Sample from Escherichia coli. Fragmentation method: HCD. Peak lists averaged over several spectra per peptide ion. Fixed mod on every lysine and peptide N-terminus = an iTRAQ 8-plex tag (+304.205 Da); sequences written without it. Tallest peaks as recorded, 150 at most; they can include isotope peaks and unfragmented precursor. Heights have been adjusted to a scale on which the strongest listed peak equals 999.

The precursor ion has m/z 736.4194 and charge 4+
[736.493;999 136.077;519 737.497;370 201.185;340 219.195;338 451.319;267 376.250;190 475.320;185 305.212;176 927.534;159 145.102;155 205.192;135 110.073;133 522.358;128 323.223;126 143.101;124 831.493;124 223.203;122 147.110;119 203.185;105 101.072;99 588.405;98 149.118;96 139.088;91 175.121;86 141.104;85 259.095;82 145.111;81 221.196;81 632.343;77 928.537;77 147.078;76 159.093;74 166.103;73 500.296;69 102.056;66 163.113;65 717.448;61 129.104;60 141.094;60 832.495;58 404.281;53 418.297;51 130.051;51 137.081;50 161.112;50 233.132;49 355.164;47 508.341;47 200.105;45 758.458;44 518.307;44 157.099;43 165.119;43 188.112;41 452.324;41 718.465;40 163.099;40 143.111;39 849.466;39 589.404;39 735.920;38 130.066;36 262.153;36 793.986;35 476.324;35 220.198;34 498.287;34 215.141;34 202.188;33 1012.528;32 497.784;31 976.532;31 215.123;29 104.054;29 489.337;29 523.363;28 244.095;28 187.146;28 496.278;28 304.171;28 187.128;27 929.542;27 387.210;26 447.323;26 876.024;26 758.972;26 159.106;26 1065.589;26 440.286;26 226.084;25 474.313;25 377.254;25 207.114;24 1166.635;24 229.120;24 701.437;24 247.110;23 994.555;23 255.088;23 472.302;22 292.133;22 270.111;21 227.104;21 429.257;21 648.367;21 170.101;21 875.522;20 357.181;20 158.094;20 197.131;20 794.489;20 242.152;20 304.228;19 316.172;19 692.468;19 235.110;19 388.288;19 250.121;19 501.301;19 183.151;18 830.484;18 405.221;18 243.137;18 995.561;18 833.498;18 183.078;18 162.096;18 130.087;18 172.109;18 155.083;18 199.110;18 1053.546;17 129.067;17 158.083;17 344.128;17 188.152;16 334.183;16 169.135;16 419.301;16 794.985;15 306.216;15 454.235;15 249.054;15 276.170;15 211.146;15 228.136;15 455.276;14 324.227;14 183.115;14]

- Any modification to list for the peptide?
  No, none.

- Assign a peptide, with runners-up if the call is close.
  AVIENYAQYAGVKPEQVLVSR (99%)

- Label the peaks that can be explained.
  imm(Y) at 136.077, b1 at 376.250, b2 at 475.320, tag ion at 305.212, y8 at 927.534, b5 at 831.493, imm(Q) at 101.072, b3 at 588.405, y1 at 175.121, y8 isotope at 928.537, imm(E) at 102.056, b4 at 717.448, b5 isotope at 832.495, imm(Y) isotope at 137.081, int PEQ at 355.164, y11^2 at 758.458, int GVK at 589.404, y2 at 262.153, y12^2 at 793.986, b2 isotope at 476.324, b6-18 at 976.532, y8 2nd isotope at 929.542, a2 at 447.323, y13^2 isotope at 876.024, y11^2 isotope at 758.972, b7 at 1065.589, int QVLV at 440.286, y4 at 474.313, b1 isotope at 377.254, y6 at 701.437, b6 at 994.555, int YAG at 292.133, y13^2 at 875.522, int IEN at 357.181, y1-17 at 158.094, y12^2 isotope at 794.489, y7 at 830.484, b6 isotope at 995.561, b5 2nd isotope at 833.498, y3-18^2 at 172.109, y12^2 2nd isotope at 794.985, tag ion isotope at 306.216, int PEQV at 454.235, int AGV at 228.136

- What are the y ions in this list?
  y1, y2, y4, y6, y7, y8, y11, y12 and y13.

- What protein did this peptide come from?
  Histidinol-phosphate aminotransferase (hisC, P06986), residues 62 to 82.

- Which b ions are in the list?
  b1, b2, b3, b4, b5, b6 and b7.

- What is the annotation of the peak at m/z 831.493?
  The m/z 831.493 peak is b5, meaning the first 5 residues (AVIEN), charge 1+.